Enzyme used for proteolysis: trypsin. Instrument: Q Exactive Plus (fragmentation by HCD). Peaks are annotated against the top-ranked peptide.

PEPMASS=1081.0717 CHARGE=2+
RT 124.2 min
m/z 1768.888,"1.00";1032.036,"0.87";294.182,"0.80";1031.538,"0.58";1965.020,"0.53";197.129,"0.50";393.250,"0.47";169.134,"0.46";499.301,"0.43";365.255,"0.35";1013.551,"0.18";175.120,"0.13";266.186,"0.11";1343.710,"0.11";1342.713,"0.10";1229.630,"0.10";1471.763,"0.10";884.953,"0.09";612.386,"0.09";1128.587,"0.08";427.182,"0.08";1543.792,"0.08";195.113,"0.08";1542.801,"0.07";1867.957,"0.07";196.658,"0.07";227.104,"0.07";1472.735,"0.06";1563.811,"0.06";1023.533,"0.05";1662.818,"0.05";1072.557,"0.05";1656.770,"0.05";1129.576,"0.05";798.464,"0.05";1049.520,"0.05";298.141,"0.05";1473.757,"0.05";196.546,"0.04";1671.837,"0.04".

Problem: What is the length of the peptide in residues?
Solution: 20 residues in total.

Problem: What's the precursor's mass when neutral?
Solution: 2160.129 Da. Working: subtract the proton mass 1.00728 from the m/z, then multiply by 2.

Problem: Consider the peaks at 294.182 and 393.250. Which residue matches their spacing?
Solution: A difference of 99.068 is observed; it matches valine (V), residue mass 99.068.

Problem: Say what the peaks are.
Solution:
y1	175.120
y5	499.301
y6	612.386
y7	798.464
y9	1013.551
y10	1128.587
y11	1229.630
y12	1342.713
y13	1471.763
y14	1542.801
y15	1671.837
y16	1768.888
y16++	884.953
y17	1867.957
y18	1965.020
y19++	1031.538
b2	197.129
b3	294.182
b4	393.250
a2	169.134
a3	266.186
a4	365.255
precursor-NH3++	1072.557
int PP	195.113
int PE	227.104
int PEA	298.141
int PEAE	427.182
y19++ isotope	1032.036
y12 isotope	1343.710
y14 isotope	1543.792

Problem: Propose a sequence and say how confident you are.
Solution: VPPVPEAELTDQSWLPAGVR
Conf.: very high

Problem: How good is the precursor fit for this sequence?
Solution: Against the calculated m/z of 1081.0680, the error is +3.4 ppm.